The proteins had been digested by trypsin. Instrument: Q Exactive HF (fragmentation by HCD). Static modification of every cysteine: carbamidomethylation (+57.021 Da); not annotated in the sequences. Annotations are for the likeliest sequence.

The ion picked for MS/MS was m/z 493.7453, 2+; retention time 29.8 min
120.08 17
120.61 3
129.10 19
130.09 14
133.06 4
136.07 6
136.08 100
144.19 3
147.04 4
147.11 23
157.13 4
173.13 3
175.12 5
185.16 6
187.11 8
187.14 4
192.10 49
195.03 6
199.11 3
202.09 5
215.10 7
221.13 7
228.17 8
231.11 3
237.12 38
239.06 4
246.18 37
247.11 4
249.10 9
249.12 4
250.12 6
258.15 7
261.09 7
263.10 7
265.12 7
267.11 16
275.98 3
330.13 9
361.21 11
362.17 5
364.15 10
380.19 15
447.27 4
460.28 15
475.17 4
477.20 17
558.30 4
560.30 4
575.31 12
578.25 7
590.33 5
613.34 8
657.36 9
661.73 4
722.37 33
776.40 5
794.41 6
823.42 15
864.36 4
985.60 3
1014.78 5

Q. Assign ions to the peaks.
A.
y1 +K	147.11
y2 +V	246.18
y3 +D	361.21
y4 +V	460.28
y5 +D	575.31
y6 +F	722.37
y7 +T	823.42
b2 +YT	265.12
y1-H2O	129.10
y1-NH3	130.09
y2-H2O	228.17
b2-H2O	247.11
a2	237.12
int DV-CO	187.11
int DV	215.10
int TF-CO	221.13
int TF-H2O	231.11
int TF	249.12
int FD	263.10
int DVD	330.13
int FDV	362.17
int TFD	364.15
int FDVD	477.20
imm(F)	120.08
imm(Y)	136.08

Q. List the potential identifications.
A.
  YTFDVDVK: firm, 99%

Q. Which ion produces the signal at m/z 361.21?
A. m/z 361.21 is labelled y3, which refers to the last 3 residues (DVK), charge 1+.